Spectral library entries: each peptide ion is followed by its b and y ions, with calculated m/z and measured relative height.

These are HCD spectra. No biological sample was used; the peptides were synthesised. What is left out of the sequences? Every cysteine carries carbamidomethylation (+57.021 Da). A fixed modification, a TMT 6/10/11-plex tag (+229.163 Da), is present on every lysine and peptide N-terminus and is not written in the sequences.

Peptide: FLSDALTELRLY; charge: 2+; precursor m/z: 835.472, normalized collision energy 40
182.081, int 8 y1;
295.165, int 9 y2;
377.239, int 81 b1;
451.266, int 8 y3;
490.323, int 29 b2;
564.350, int 69 y4;
577.355, int 12 b3;
688.393, int 24 b10++;
692.382, int 100 b4;
693.393, int 39 y5;
763.419, int 77 b5;
794.441, int 7 y6;
876.503, int 40 b6;
907.525, int 11 y7;
977.551, int 18 b7;
978.562, int 89 y8;
1093.589, int 8 y9;
1106.593, int 25 b8;
1180.621, int 23 y10;
1219.677, int 6 b9;
1293.705, int 18 y11

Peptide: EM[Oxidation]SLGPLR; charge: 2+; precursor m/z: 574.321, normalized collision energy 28
175.119, int 100 y1;
288.203, int 42 y2;
359.213, int 27 b1;
385.256, int 5 y3;
442.277, int 11 y4;
506.248, int 3 b2;
555.361, int 22 y5;
593.280, int 8 b3;
706.364, int 11 b4;
763.386, int 38 b5;
789.429, int 5 y7;
973.523, int 16 b7

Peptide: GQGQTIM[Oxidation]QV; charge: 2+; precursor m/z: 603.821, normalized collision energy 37
118.086, int 2 y1;
246.145, int 11 y2;
287.192, int 3 b1;
393.180, int 16 y3;
415.250, int 13 b2;
472.272, int 16 b3;
600.330, int 51 b4;
701.378, int 100 b5;
814.462, int 51 b6;
961.497, int 9 b7